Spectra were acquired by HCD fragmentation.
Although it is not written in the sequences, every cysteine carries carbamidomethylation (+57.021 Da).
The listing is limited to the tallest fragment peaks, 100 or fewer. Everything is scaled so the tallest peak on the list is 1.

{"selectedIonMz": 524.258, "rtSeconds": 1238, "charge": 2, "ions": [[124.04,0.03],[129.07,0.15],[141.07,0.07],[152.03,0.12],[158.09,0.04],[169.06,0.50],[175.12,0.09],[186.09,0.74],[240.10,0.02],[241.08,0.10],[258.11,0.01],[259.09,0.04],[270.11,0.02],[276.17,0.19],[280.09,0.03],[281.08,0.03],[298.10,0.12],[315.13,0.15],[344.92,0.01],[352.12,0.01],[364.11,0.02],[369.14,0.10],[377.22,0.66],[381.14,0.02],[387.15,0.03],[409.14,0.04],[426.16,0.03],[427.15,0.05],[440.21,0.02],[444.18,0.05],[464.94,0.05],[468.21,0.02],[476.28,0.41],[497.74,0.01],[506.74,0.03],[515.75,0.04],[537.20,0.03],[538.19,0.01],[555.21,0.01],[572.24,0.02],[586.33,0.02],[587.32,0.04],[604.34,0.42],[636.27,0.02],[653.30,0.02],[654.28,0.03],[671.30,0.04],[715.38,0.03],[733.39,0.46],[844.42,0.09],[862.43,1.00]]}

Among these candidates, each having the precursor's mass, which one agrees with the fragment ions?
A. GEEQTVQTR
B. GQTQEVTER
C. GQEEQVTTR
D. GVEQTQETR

Choice C, GQEEQVTTR. Matched b and y fragment ions: 4 for A, 3 for B, 12 for C and 2 for D.

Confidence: 99%
Fragment annotation: 175.12 y1; 276.17 y2; 377.22 y3; 476.28 y4; 604.34 y5; 733.39 y6; 862.43 y7; 186.09 b2; 315.13 b3; 444.18 b4; 572.24 b5; 671.30 b6; 586.33 y5-H2O; 587.32 y5-NH3; 715.38 y6-H2O; 844.42 y7-H2O; 169.06 b2-NH3; 298.10 b3-NH3; 426.16 b4-H2O; 427.15 b4-NH3; 555.21 b5-NH3; 654.28 b6-NH3; 158.09 a2; 515.75 precursor-NH3^2; 240.10 internal QE-H2O; 241.08 internal EE-H2O; 258.11 internal QE; 259.09 internal EE; 369.14 internal QEE-H2O; 387.15 internal QEE